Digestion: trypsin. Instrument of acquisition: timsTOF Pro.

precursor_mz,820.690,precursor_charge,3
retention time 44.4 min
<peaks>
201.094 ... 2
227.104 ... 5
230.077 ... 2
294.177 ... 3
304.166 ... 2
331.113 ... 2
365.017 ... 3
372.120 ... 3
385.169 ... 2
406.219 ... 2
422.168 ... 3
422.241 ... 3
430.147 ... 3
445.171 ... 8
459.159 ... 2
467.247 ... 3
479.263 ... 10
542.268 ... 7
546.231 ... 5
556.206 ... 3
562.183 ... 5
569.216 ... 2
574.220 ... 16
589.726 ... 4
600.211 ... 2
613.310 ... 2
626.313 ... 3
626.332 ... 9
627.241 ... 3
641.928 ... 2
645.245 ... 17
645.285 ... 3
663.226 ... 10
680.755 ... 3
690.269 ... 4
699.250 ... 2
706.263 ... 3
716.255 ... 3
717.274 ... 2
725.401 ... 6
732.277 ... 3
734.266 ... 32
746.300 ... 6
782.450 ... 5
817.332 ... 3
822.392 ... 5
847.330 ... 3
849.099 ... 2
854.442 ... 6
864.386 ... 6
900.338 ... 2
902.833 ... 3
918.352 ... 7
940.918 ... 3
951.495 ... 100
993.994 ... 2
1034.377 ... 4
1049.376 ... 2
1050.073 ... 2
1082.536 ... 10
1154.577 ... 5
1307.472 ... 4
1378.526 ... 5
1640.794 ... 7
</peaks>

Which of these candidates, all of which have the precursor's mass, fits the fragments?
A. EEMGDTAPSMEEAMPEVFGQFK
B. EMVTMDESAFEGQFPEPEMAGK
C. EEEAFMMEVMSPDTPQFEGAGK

A, peptide EEMGDTAPSMEEAMPEVFGQFK.

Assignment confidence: confident
Explained peaks:
422.241	y3
479.263	y4
626.332	y5
725.401	y6
854.442	y7
951.495	y8
1082.536	y9
562.183	b5
663.226	b6
734.266	b7
918.352	b9
1307.472	b12
1378.526	b13
467.247	y8-18^2
372.120	b3-18
716.255	b7-18
900.338	b9-18
227.104	internal PE
304.166	internal VFG
574.220	internal PSMEE